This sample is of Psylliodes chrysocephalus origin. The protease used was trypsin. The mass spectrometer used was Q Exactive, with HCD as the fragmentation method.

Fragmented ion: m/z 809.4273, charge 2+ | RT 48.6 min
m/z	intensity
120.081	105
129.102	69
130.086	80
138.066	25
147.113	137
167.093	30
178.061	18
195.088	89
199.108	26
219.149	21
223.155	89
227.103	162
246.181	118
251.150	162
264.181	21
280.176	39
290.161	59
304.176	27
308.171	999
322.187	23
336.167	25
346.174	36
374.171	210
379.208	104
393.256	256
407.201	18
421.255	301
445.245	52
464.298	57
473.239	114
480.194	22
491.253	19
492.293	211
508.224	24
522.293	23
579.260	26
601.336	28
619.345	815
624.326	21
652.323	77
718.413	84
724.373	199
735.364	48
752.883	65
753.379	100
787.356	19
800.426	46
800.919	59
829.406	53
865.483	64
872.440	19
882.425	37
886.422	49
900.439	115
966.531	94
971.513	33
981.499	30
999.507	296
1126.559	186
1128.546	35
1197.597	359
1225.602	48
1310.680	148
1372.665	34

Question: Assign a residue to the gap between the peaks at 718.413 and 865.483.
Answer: The spacing comes out at 147.070. That corresponds to phenylalanine (F), residue mass 147.068.

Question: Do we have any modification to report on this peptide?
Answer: Yep: carbamidomethylation on C6.

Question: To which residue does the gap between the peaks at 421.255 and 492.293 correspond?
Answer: Spacing 71.038 -> alanine (A), residue mass 71.037.

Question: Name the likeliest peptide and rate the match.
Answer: IGHLAC[+57.0215]TFVPEFVK (high)

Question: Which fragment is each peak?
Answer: imm(F) 120.081 | y1-H2O 129.102 | y1-NH3 130.086 | y1 147.113 | int(GH-CO) 167.093 | int(GH) 195.088 | int(PE-CO) 199.108 | int(HL-CO) 223.155 | int(PE) 227.103 | y2 246.181 | int(HL) 251.150 | a3 280.176 | b3-H2O 290.161 | b3 308.171 | int(HLA) 322.187 | int(PEF) 374.171 | int(GHLA) 379.208 | b4 421.255 | int(TFVP) 445.245 | a5 464.298 | int(FVPE) 473.239 | int(AC[+57.0215]TF) 480.194 | b9-H2O 2+ 491.253 | b5 492.293 | int(C[+57.0215]TFV) 508.224 | y4 522.293 | y5-H2O 601.336 | y5 619.345 | a6 624.326 | b6 652.323 | y6 718.413 | y12 2+ 724.373 | b7-H2O 735.364 | y13 2+ 752.883 | y13 2+ isotope 753.379 | precursor-H2O 2+ 800.426 | precursor-NH3 2+ 800.919 | y7 865.483 | a8 872.440 | b8-H2O 882.425 | b8 900.439 | y8 966.531 | a9 971.513 | b9-H2O 981.499 | b9 999.507 | y9 1126.559 | y10 1197.597 | b11 1225.602 | y11 1310.680 | b12 1372.665

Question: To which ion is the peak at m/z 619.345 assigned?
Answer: At m/z 619.345 the ion is y5, which denotes the last 5 residues (PEFVK), charge 1+.

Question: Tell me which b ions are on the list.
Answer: b3, b4, b5, b6, b8, b9, b11 and b12.

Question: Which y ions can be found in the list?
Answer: y1, y2, y4, y5, y6, y7, y8, y9, y10, y11, y12 and y13.

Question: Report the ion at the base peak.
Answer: The peak at m/z 308.171 belongs to b3, i.e. the first 3 residues (IGH), charge 1+.